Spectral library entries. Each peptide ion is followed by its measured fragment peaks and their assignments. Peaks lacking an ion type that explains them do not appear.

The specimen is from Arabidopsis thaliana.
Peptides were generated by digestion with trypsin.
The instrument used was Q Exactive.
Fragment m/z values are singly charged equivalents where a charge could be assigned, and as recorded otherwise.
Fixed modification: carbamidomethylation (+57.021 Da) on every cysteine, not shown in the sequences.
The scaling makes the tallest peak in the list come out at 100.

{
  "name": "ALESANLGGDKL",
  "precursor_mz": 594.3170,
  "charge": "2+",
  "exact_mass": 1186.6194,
  "moz": [86.097,157.134,1003.504,185.129,874.462,489.269,84.081,716.391,985.487,84.045,102.056,787.428,143.118,171.112,215.139,260.197,602.354,432.239,243.134,270.107,132.102,314.171,228.134,217.083,87.056,288.118,244.130,186.087],
  "i": [100,98,45,44,40,21,16,12,12,11,9,7,7,6,5,4,4,4,3,3,3,3,3,3,2,2,2,2],
  "label": ["imm. L/I","a2","y10","b2","y9","y5","imm. K-NH3","y7","y10-H2O","imm. E-H2O","imm. E","y8","internal LG-CO","internal LG","internal LE-CO","y2","y6","y4","internal LE","internal ESA-H2O","y1","b3","internal NL","internal ES","imm. N","internal ESA","internal DK","internal AN"]
}
Match confidence: 99%

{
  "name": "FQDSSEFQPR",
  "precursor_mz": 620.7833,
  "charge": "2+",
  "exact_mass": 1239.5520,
  "moz": [120.081,965.438,850.412,276.135,272.172,101.071,259.107,175.119,255.147,538.244,763.376,547.305,244.093,391.164,1076.463,676.347,102.055],
  "i": [100,53,23,17,16,14,14,9,9,8,8,7,6,6,4,4,3],
  "label": ["imm. F","y8","y7","b2","y2","imm. Q","b2-NH3","y1","y2-NH3","y9-H2O(2+)","y6","y4","internal QD","b3","y9-NH3","y5","imm. E"]
}
Match confidence: 99%